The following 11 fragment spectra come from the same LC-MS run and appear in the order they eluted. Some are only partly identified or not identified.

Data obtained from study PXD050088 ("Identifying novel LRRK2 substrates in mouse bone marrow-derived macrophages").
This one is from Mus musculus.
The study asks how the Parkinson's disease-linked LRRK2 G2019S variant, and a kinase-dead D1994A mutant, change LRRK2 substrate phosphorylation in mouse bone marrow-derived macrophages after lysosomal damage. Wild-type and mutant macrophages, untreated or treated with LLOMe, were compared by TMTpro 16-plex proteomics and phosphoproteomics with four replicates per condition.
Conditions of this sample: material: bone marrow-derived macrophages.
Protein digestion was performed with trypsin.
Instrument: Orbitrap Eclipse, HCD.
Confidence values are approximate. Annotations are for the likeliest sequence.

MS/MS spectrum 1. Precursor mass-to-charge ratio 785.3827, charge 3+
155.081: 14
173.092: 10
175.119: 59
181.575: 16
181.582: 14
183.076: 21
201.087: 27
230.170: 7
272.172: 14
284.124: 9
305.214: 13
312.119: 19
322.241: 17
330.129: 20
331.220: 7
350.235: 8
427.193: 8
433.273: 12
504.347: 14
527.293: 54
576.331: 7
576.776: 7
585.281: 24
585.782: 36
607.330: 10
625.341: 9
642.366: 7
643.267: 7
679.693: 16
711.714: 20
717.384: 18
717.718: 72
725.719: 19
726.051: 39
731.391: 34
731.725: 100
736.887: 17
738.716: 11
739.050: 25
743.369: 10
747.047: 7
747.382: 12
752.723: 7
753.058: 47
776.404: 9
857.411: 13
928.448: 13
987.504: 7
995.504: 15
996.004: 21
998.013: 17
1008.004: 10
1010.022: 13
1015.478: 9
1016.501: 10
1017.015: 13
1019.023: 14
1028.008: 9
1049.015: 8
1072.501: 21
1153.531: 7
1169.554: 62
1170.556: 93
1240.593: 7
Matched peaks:
175.119	y1
331.220	y2
433.273	b1
642.366	y5-H3PO4
504.347	a2
752.723	prec-H3PO4^3
305.214	tag ion
Likeliest peptide: [+304.2071]-QVM[+15.9949]EQQHRQES[+79.9663]LERR - highly likely

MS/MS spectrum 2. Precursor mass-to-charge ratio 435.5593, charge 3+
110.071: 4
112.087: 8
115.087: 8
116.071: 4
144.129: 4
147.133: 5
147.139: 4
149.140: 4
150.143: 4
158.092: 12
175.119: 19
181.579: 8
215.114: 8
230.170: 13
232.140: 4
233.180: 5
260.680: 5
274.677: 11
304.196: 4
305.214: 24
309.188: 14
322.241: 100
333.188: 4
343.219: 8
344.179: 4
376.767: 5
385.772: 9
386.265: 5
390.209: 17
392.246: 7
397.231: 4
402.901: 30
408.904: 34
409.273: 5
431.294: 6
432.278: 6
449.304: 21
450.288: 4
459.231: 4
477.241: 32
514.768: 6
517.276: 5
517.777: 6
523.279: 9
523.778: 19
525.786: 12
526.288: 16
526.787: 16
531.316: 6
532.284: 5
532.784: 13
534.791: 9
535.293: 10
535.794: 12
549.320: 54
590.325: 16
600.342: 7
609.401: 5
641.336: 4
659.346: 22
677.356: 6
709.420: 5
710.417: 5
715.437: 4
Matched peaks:
175.119	y1
232.140	y2
333.188	y3
390.209	y4
477.241	y5
590.325	y6
392.246	b1
274.677	b2^2
158.092	y1-NH3
215.114	y2-NH3
459.231	y5-H2O
659.346	y7-H3PO4
531.316	b2-NH3
309.188	b3-H3PO4^2
402.901	prec-H3PO4^3
112.087	imm(R-NH3)
305.214	tag ion
Likeliest peptide: [+304.2071]-SRS[+79.9663]LSGTGR - almost certain

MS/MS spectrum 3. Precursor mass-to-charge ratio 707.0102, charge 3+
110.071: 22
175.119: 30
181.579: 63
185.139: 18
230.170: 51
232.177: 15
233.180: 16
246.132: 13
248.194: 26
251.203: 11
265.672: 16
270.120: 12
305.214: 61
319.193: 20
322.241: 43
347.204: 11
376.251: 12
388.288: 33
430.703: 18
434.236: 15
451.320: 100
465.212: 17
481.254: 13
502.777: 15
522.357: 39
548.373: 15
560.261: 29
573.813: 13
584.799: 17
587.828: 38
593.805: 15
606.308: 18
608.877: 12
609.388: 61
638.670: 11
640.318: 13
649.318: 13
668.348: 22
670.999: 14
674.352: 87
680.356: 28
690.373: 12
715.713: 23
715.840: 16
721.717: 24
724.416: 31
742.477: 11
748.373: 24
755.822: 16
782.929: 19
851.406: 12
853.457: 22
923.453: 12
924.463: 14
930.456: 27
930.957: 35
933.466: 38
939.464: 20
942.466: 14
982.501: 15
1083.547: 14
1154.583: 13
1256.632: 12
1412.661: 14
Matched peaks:
451.320	y1
522.357	y2
609.388	y3
724.416	y4
853.457	y5
982.501	y6
1083.547	y7
1154.583	y8
755.822	b10^2
265.672	b2-H3PO4^2
347.204	b3-H3PO4^2
430.703	b4-H2O^2
434.236	b5-H3PO4^2
560.261	b7-H2O^2
584.799	b8-H3PO4^2
649.318	b9-H3PO4^2
1412.661	b10-H3PO4
674.352	prec-H3PO4^3
305.214	tag ion
Likeliest peptide: [+304.2071]-RS[+79.9663]YSSATEEDSAK[+304.2071] - highly likely

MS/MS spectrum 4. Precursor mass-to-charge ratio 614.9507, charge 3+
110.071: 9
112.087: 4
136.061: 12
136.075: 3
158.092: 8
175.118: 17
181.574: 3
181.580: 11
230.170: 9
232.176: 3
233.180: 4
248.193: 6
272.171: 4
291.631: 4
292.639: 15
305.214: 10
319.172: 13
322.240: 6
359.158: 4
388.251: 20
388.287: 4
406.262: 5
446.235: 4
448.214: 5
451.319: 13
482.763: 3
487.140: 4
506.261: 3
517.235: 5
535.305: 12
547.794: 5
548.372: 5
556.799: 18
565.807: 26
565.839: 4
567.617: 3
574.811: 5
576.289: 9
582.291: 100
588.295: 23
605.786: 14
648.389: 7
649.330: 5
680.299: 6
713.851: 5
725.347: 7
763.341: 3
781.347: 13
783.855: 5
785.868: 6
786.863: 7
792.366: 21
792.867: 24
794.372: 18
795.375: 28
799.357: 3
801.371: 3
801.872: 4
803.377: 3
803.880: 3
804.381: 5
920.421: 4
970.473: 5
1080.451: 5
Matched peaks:
175.118	y1
319.172	y3
448.214	y4
406.262	b1
535.305	b2
648.389	b3
482.763	b5^2
158.092	y1-NH3
517.235	y5-H3PO4
680.299	y6-H3PO4
781.347	y7-H3PO4
605.786	y10-H3PO4^2
649.330	b8-H3PO4^2
713.851	b9-H3PO4^2
582.291	prec-H3PO4^3
112.087	imm(R-NH3)
136.075	imm(Y)
305.214	tag ion
Likeliest peptide: [+304.2071]-TELC[+57.0215]RTYS[+79.9663]ESGR - almost certain

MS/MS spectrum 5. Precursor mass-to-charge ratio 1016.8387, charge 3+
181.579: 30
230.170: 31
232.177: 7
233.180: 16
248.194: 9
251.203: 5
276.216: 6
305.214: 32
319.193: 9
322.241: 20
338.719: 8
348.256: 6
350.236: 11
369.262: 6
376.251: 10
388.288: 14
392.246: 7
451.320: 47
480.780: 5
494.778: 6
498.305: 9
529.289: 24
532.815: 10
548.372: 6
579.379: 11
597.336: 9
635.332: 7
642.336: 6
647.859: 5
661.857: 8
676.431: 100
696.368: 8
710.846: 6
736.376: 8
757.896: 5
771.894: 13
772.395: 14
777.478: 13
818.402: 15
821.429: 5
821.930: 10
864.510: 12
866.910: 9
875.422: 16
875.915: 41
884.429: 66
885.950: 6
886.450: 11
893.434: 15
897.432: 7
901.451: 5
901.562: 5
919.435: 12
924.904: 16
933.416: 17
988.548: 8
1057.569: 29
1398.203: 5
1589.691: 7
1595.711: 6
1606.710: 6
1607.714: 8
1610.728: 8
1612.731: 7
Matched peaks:
451.320	y1
579.379	y2
676.431	y3
338.719	y3^2
777.478	y4
864.510	y5
376.251	b1
988.548	b6
494.778	b6^2
696.368	y10-NH3^2
1057.569	b7-H3PO4
529.289	b7-H3PO4^2
642.336	b9-H3PO4^2
736.376	b11-H3PO4^2
771.894	b12-H3PO4^2
821.429	b13-H3PO4^2
885.950	b14-H3PO4^2
348.256	a1
305.214	tag ion
772.395	b12-H3PO4^2 iso1
821.930	b13-H3PO4^2 iso1
886.450	b14-H3PO4^2 iso1
Likeliest peptide: [+304.2071]-AQQRAES[+79.9663]PETSAVESTQSTPQK[+304.2071] - almost certain

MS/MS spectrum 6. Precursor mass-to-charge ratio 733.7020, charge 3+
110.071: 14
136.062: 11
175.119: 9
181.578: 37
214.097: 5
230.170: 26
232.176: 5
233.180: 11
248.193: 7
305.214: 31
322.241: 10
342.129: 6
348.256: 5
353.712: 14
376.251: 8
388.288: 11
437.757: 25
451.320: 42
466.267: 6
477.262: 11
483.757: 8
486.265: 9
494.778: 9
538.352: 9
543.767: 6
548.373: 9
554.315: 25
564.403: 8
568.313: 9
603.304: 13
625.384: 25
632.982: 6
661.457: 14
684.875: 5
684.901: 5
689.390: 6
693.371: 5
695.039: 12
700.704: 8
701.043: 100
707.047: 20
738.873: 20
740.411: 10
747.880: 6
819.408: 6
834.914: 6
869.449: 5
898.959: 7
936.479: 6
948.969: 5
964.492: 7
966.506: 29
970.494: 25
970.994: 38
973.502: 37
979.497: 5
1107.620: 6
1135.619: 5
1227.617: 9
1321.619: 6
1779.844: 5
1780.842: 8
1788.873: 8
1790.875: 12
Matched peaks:
451.320	y1
538.352	y2
625.384	y3
740.411	y4
869.449	y5
966.506	y6
483.757	y6^2
1227.617	y9
376.251	b1
353.712	b4^2
543.767	b8^2
689.390	b4-NH3
437.757	b6-H3PO4^2
466.267	b7-H3PO4^2
494.778	b8-H3PO4^2
1135.619	b9-H3PO4
568.313	b9-H3PO4^2
738.873	b12-H3PO4^2
348.256	a1
701.043	prec-H3PO4^3
342.129	int PED
305.214	tag ion
Likeliest peptide: [+304.2071]-ASSRVS[+79.9663]GGFPEDSSK[+304.2071] - almost certain

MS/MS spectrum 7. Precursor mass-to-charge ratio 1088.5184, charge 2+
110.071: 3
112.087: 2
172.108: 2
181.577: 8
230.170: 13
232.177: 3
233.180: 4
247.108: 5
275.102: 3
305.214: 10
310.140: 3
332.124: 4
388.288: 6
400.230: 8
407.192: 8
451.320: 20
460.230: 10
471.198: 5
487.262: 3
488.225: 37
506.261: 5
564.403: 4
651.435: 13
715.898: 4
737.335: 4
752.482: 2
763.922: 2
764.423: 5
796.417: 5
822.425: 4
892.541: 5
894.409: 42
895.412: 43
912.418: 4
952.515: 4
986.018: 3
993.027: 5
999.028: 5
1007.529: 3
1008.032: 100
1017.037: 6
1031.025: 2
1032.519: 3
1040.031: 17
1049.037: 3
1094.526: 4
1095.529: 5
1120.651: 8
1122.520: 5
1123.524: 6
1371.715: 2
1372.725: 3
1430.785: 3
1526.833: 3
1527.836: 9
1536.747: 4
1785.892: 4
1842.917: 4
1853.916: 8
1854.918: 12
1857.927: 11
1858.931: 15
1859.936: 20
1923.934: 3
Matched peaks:
451.320	y1
564.403	y2
651.435	y3
752.482	y4
892.541	y6-CH4SO
1120.651	y8-CH4SO
1526.833	y12-CH4SO
275.102	b2-H3PO4
332.124	b3-H3PO4
488.225	b4-H3PO4
894.409	b8-H3PO4
1122.520	b10-H3PO4
310.140	int PPD
407.192	int PPPD
506.261	int PPPDV
112.087	imm(R-NH3)
305.214	tag ion
895.412	b8-H3PO4 iso1
1123.524	b10-H3PO4 iso1
Likeliest peptide: [+42.0106]-S[+79.9663]YGRPPPDVEGM[+15.9949]TSLK[+304.2071] - almost certain

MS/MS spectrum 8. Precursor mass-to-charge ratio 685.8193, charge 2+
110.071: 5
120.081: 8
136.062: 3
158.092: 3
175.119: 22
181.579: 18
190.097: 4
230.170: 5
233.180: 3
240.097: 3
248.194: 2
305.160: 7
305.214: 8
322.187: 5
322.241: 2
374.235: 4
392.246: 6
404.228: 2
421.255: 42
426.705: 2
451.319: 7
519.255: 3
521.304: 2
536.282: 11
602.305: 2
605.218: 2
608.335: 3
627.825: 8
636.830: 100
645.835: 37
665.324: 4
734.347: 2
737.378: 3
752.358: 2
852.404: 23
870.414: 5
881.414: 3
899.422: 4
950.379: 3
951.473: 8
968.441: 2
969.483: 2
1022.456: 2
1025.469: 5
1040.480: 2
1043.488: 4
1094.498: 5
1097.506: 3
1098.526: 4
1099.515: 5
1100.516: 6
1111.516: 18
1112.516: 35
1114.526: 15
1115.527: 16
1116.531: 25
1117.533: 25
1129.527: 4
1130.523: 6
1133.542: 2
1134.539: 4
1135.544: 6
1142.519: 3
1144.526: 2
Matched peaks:
175.119	y1
322.187	y2
421.255	y3
536.282	y4
665.324	y5
752.358	y6
899.422	y7
950.379	b5
158.092	y1-NH3
305.160	y2-NH3
404.228	y3-NH3
519.255	y4-NH3
734.347	y6-H2O
881.414	y7-H2O
521.304	b2-H3PO4
608.335	b3-H3PO4
737.378	b4-H3PO4
852.404	b5-H3PO4
951.473	b6-H3PO4
636.830	prec-H3PO4^2
120.081	imm(F)
305.214	tag ion
Likeliest peptide: [+304.2071]-S[+79.9663]FSEDVFR - highly likely; alternatively [+304.2071]-SFS[+79.9663]EDVFR - less likely
The peaks do not settle the modification site.

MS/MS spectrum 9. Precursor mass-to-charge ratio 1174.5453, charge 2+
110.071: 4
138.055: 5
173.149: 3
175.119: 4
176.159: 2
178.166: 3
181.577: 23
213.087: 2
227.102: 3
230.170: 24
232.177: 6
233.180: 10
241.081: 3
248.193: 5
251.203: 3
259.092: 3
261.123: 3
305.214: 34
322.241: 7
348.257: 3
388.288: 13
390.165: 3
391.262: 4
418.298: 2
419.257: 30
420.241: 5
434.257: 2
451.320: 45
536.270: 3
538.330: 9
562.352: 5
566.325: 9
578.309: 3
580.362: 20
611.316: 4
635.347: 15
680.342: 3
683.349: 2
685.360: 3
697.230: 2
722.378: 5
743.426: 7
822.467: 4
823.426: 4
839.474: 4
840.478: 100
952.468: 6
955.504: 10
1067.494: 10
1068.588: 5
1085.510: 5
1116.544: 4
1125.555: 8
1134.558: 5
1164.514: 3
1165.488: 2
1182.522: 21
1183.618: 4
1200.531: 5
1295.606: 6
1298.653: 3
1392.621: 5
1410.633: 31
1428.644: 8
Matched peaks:
451.320	y1
580.362	y2
743.426	y3
840.478	y4
955.504	y5
1068.588	y6
1183.618	y7
1298.653	y8
419.257	b1
566.325	b2
562.352	y2-H2O
822.467	y4-H2O
635.347	b3-H3PO4
722.378	b4-H3PO4
823.426	b5-H3PO4
952.468	b6-H3PO4
1067.494	b7-H3PO4
1182.522	b8-H3PO4
1295.606	b9-H3PO4
1410.633	b10-H3PO4
391.262	a1
538.330	a2
1125.555	prec-H3PO4^2
213.087	int DP
261.123	int PY
390.165	int PYE
305.214	tag ion
Likeliest peptide: [+304.2071]-NFS[+79.9663]STEDDIDPYEK[+304.2071] - more likely than not; alternatively [+304.2071]-NFSS[+79.9663]TEDDIDPYEK[+304.2071] - less likely
The peaks do not settle the modification site.

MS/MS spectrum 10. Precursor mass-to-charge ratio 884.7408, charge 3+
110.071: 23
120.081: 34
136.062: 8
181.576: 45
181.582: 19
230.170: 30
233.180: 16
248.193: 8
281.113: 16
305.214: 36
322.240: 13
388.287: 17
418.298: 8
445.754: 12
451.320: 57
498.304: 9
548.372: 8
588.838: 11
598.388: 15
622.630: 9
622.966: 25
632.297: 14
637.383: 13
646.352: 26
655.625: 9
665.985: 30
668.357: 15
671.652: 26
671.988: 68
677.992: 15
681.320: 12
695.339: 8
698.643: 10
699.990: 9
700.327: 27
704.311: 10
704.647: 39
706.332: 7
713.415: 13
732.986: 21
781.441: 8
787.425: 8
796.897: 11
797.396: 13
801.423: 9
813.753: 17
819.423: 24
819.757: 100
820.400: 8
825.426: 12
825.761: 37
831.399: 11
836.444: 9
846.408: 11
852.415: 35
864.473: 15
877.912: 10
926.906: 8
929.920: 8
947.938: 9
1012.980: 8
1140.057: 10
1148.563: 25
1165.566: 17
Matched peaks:
451.320	y1
637.383	y3
668.357	b3
781.441	b4
695.339	b9^2
864.473	y6-H3PO4
1165.566	y9-H3PO4
588.838	b8-H3PO4^2
646.352	b9-H3PO4^2
796.897	b12-H3PO4^2
120.081	imm(F)
305.214	tag ion
797.396	b12-H3PO4^2 iso1
Likeliest peptide: [+304.2071]-SFEILRGS[+79.9663]DGEDSAS[+79.9663]GEK[+304.2071] - about even; alternatively [+304.2071]-SFEILRGS[+79.9663]DGEDS[+79.9663]ASGEK[+304.2071] - less likely
The peaks do not settle the modification site.

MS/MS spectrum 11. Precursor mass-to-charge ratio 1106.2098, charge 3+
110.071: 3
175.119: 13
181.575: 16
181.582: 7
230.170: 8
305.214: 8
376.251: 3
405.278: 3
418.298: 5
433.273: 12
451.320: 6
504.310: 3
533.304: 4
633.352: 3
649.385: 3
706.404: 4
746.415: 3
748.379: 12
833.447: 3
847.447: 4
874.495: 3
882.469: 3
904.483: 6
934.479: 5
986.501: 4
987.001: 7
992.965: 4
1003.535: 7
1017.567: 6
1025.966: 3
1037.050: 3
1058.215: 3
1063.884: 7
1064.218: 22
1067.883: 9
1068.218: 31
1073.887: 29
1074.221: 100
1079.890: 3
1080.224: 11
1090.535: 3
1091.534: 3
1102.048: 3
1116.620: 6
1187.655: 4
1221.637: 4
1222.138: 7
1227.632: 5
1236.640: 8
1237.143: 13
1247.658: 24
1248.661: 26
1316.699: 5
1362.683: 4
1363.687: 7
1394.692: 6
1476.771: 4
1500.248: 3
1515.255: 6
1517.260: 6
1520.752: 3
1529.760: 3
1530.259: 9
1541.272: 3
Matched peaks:
175.119	y1
533.304	y5
746.415	y8
833.447	y9
904.483	y10
1017.567	y11
1247.658	y13
1362.683	y14
433.273	b1
504.310	b2
633.352	b3
748.379	b4
847.447	b5
934.479	b6
1090.535	b8-H3PO4
1529.760	b12-H3PO4
986.501	b16-H3PO4^2
405.278	a1
305.214	tag ion
987.001	b16-H3PO4^2 iso1
1091.534	b8-H3PO4 iso1
1248.661	y13 iso1
Likeliest peptide: [+304.2071]-QAEDVSS[+79.9663]SGPRETLLDTELASAAAGTSLR - about even; alternatively [+304.2071]-QAEDVSSS[+79.9663]GPRETLLDTELASAAAGTSLR - less likely; alternatively [+304.2071]-QAEDVSSSGPRET[+79.9663]LLDTELASAAAGTSLR - less likely
The peaks do not settle the modification site.